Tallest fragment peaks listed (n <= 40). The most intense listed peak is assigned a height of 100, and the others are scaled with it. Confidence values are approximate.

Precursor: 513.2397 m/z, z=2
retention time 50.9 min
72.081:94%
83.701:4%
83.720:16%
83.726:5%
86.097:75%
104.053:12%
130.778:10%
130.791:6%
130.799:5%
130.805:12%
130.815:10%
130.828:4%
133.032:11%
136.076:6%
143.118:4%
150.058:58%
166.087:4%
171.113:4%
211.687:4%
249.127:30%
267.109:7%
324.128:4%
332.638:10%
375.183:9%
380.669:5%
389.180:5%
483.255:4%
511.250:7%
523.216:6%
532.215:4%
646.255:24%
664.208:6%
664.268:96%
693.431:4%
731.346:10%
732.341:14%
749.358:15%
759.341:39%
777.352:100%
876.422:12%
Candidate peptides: {"EHGPENIVM": "99%"}
Modifications: none | Calculated mass: 1024.4648 Da | Error: +0.1 ppm | Intensity explained: 78% | Backbone bonds with an ion: 5 of 8 | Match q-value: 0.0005 | Protein's organism: Homo sapiens | Observed mass: 1024.465 Da | Order not fixed by the main ion series: E1-H2, P4-N6
Labelled peaks:
72.081:94% imm. V
83.701:4% unassigned
83.720:16% unassigned
83.726:5% unassigned
86.097:75% imm. L/I
104.053:12% imm. M
130.778:10% unassigned
130.791:6% unassigned
130.799:5% unassigned
130.805:12% unassigned
130.815:10% unassigned
130.828:4% unassigned
133.032:11% unassigned
136.076:6% unassigned
143.118:4% unassigned
150.058:58% y1
166.087:4% unassigned
171.113:4% unassigned
211.687:4% unassigned
249.127:30% y2
267.109:7% b2
324.128:4% b3
332.638:10% b6(2+)
375.183:9% unassigned
380.669:5% b7-NH3(2+)
389.180:5% b7(2+)
483.255:4% unassigned
511.250:7% unassigned
523.216:6% unassigned
532.215:4% b5-H2O
646.255:24% b6-H2O
664.208:6% unassigned
664.268:96% b6
693.431:4% unassigned
731.346:10% unassigned
732.341:14% unassigned
749.358:15% a7
759.341:39% b7-H2O
777.352:100% b7
876.422:12% b8

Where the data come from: Organism: Homo sapiens. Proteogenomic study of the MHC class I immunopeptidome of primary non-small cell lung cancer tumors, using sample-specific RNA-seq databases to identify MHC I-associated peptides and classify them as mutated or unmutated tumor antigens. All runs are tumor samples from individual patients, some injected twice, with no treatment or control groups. Recorded for this sample: material: lung tumor tissue; clinical group: non-small cell lung carcinoma; extract: MHC class I immunoprecipitation (W6/32), eluted peptides. A protease was not used on the sample before the peptides were measured. Run on orbitrap.